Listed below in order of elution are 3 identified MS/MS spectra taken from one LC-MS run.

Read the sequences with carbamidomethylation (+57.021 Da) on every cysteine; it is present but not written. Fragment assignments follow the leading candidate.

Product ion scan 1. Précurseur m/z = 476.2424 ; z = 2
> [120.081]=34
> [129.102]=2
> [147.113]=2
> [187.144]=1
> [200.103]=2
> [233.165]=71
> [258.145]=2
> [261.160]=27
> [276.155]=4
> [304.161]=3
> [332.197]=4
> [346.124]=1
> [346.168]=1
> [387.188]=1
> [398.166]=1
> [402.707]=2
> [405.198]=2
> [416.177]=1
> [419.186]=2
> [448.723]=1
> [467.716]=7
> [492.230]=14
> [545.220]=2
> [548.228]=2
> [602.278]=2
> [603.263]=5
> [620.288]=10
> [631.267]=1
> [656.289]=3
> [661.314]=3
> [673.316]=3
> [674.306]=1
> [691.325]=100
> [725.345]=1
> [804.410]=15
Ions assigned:
| m/z | ion |
|---|---|
| 147.113 | y1 |
| 276.155 | y2 |
| 405.198 | y3 |
| 492.230 | y4 |
| 620.288 | y5 |
| 691.325 | y6 |
| 346.168 | y6 2+ |
| 804.410 | y7 |
| 402.707 | y7 2+ |
| 261.160 | b2 |
| 332.197 | b3 |
| 129.102 | y1-H2O |
| 258.145 | y2-H2O |
| 387.188 | y3-H2O |
| 602.278 | y5-H2O |
| 603.263 | y5-NH3 |
| 673.316 | y6-H2O |
| 233.165 | a2 |
| 200.103 | internal AQ |
| 346.124 | internal SEE |
| 416.177 | internal AQSE |
| 120.081 | F immonium |
Top candidate: FLAQSEEK 0.99
Precursor mass error: -0.7 ppm; Precursor neutral mass: 950.470 Da

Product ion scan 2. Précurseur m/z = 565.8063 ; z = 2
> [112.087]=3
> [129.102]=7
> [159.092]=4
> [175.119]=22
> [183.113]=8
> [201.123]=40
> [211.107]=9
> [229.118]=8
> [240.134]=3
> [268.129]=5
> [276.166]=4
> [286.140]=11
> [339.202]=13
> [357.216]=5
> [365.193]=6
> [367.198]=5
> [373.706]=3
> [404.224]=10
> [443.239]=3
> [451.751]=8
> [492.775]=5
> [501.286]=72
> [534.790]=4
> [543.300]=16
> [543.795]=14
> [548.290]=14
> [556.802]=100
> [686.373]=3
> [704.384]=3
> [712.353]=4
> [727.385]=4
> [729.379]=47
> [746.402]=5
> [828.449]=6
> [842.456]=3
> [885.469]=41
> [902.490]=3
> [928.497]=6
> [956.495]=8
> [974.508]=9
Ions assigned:
| m/z | ion |
|---|---|
| 175.119 | y1 |
| 276.166 | y2 |
| 404.224 | y3 |
| 746.402 | y5 |
| 373.706 | y5 2+ |
| 902.490 | y7 |
| 451.751 | y7 2+ |
| 501.286 | y8 2+ |
| 229.118 | b2 |
| 286.140 | b3 |
| 727.385 | b6 |
| 956.495 | b8 |
| 543.300 | y4-NH3 |
| 729.379 | y5-NH3 |
| 365.193 | y5-NH3 2+ |
| 828.449 | y6-NH3 |
| 885.469 | y7-NH3 |
| 443.239 | y7-NH3 2+ |
| 492.775 | y8-NH3 2+ |
| 211.107 | b2-H2O |
| 268.129 | b3-H2O |
| 367.198 | b4-H2O |
| 201.123 | a2 |
| 928.497 | a8 |
| 556.802 | parent-H2O 2+ |
| 112.087 | R-NH3 immonium |
| 159.092 | W immonium |
Top candidate: EVGVWRQTR 0.99
Precursor mass error: -1.1 ppm; Precursor neutral mass: 1129.598 Da

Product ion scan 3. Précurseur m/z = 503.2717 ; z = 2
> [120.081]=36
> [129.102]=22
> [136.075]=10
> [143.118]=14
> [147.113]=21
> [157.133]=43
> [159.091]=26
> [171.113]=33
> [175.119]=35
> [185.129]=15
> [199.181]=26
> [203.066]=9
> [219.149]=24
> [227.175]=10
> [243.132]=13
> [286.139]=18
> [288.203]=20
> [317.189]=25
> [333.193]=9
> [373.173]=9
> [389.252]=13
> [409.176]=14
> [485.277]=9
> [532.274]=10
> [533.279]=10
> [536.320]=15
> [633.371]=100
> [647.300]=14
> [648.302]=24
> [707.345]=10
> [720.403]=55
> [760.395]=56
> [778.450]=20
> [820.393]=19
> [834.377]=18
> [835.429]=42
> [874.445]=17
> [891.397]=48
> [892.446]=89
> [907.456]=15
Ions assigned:
| m/z | ion |
|---|---|
| 175.119 | y1 |
| 288.203 | y2 |
| 389.252 | y3 |
| 536.320 | y4 |
| 633.371 | y5 |
| 317.189 | y5 2+ |
| 720.403 | y6 |
| 835.429 | y7 |
| 892.446 | y8 |
| 171.113 | b2 |
| 286.139 | b3 |
| 373.173 | b4 |
| 874.445 | y8-H2O |
| 143.118 | a2 |
| 203.066 | internal DS |
| 120.081 | F immonium |
Top candidate: LGDSPFTIR 0.99
Precursor mass error: -0.2 ppm; Precursor neutral mass: 1004.529 Da

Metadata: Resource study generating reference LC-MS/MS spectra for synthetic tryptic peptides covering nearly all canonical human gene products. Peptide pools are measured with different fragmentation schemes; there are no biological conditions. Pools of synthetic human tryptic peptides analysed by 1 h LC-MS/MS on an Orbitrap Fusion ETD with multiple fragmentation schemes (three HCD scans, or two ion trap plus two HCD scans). Peptides were fragmented with HCD. Material: synthetic peptides.